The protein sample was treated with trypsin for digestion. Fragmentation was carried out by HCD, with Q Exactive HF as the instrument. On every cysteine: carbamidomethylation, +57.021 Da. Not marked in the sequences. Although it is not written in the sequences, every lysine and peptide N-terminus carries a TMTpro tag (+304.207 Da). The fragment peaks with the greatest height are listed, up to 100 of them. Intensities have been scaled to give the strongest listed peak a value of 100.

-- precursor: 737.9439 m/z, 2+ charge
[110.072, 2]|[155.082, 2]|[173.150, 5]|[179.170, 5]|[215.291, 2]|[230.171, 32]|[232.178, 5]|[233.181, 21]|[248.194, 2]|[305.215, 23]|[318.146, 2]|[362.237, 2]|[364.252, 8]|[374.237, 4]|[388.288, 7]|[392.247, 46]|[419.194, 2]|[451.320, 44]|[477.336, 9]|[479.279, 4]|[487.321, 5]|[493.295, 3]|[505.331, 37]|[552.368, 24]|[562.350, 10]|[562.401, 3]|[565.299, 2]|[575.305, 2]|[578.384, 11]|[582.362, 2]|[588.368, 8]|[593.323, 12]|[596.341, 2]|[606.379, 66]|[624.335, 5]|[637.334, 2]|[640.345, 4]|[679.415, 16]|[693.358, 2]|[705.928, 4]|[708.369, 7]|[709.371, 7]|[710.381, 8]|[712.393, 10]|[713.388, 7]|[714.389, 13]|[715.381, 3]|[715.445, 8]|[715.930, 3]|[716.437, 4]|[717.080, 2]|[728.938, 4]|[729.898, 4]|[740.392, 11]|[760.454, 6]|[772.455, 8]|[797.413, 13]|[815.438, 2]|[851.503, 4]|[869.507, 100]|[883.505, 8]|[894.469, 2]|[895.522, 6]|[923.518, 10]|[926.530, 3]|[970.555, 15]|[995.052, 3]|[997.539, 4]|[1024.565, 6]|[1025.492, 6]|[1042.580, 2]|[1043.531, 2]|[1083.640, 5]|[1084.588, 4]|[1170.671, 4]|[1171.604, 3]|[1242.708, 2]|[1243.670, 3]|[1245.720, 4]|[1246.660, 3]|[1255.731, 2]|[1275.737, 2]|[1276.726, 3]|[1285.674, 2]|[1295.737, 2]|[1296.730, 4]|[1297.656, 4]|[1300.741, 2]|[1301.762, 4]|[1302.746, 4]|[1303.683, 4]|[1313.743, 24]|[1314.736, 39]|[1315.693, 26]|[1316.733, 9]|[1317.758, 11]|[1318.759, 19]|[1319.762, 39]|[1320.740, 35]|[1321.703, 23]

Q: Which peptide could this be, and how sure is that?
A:
  SLTPGYTK (prob. 0.99)

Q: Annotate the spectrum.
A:
ion	m/z
y1+	451.320
y2+	552.368
y4+	772.455
y5+	869.507
y6+	970.555
y7+	1083.640
b1+	392.247
b2+	505.331
b3+	606.379
b5+	760.454
b6+	923.518
b7+	1024.565
y5-H2O+	851.503
b2-H2O+	487.321
b3-H2O+	588.368
a1+	364.252
a2+	477.336
a3+	578.384
a6+	895.522
p-H2O++	728.938
int. PG	155.082
int. PGY	318.146
int. TPGY	419.194
intact tag	305.215

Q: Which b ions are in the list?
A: b1, b2, b3, b5, b6 and b7.

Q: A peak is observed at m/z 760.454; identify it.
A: The ion at m/z 760.454 is b5+, corresponding to the first 5 residues (SLTPG), charge 1+.

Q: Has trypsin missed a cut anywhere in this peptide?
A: No missed sites.